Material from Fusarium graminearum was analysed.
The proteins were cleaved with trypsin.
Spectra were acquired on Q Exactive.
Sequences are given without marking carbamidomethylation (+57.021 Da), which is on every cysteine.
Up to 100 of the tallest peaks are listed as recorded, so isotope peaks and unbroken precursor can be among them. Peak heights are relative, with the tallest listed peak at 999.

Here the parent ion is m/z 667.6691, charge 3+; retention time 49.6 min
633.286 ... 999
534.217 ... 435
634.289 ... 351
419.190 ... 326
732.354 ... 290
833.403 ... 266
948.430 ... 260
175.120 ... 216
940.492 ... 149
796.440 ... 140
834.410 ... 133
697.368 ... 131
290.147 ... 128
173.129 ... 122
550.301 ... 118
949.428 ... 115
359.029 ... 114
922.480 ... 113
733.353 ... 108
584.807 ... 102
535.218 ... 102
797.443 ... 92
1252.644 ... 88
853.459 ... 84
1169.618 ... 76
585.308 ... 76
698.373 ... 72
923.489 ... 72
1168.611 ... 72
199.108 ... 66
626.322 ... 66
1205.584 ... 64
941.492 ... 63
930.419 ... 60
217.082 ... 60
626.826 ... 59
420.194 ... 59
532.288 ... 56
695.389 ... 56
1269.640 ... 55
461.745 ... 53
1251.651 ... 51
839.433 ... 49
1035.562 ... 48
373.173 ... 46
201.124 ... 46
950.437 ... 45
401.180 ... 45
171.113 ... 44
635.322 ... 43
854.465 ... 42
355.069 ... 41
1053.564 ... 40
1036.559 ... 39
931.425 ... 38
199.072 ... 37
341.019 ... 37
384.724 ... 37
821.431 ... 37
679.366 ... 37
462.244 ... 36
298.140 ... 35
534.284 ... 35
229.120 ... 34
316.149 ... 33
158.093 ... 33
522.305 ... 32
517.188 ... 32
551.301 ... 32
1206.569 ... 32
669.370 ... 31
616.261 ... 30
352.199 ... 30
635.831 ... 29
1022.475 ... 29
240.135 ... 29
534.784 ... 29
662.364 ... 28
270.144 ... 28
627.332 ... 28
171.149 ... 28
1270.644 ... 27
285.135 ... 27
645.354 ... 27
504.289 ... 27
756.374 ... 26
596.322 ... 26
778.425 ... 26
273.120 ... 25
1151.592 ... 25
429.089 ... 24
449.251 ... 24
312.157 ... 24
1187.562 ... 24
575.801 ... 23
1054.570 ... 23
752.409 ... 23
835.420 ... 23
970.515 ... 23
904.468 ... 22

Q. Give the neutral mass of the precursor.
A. The neutral mass is 1999.985 Da, from (m/z − 1.00728) × 3.

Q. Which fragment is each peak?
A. 158.09 [y1-NH3], 171.11 [a2], 173.13 [int(SL-CO)], 175.12 [y1], 199.07 [int(DT-H2O)], 199.11 [b2], 201.12 [int(SL)], 217.08 [int(DT)], 229.12 [int(LD)], 273.12 [y2-NH3], 285.14 [int(HF)], 290.15 [y2], 298.14 [int(SLD-H2O)], 316.15 [int(SLD)], 352.20 [int(TLH)], 373.17 [int(GSLD)], 401.18 [y3-H2O], 419.19 [y3], 420.19 [y3 isotope], 449.25 [int(PTLH)], 461.75 [b9-H2O^2], 462.24 [b9-H2O^2 isotope], 517.19 [y4-NH3], 522.31 [a5], 532.29 [b5-H2O], 534.22 [y4], 535.22 [y4 isotope], 550.30 [b5], 551.30 [b5 isotope], 575.80 [b11-H2O^2], 584.81 [b11^2], 585.31 [b11^2 isotope], 596.32 [int(PTLHF)], 616.26 [y5-NH3], 626.32 [b12-H2O^2], 626.83 [b12-H2O^2 isotope], 627.33 [b12-H2O^2 2nd isotope], 633.29 [y5], 634.29 [y5 isotope], 669.37 [a6], 695.39 [int(PTLHFV)], 697.37 [b6], 698.37 [b6 isotope], 732.35 [y6], 733.35 [y6 isotope], 778.43 [b7-H2O], 796.44 [b7], 797.44 [b7 isotope], 833.40 [y7], 834.41 [y7 isotope], 835.42 [y7 2nd isotope], 853.46 [b8], 854.47 [b8 isotope], 922.48 [b9-H2O], 923.49 [b9-H2O isotope], 930.42 [y8-H2O], 931.43 [y8-H2O isotope], 940.49 [b9], 941.49 [b9 isotope], 948.43 [y8], 949.43 [y8 isotope], 950.44 [y8 2nd isotope], 1035.56 [b10-H2O], 1036.56 [b10-H2O isotope], 1168.61 [b11], 1169.62 [b11 isotope], 1187.56 [y11-H2O], 1251.65 [b12-H2O]

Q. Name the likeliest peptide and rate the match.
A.
  TPTLHFVGSLDTVVDEDR: 0.99

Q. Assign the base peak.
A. m/z 633.286 is due to y5, that is, the last 5 residues (VDEDR), charge 1+.

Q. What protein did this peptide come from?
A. Serine hydrolase domain-containing protein (MDCFG202_LOCUS358351, A0A4V6J8M6, Gibberella zeae), residues 234 to 251 (other genes whose proteins hold it: 1).

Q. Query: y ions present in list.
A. y1, y2, y3, y4, y5, y6, y7 and y8.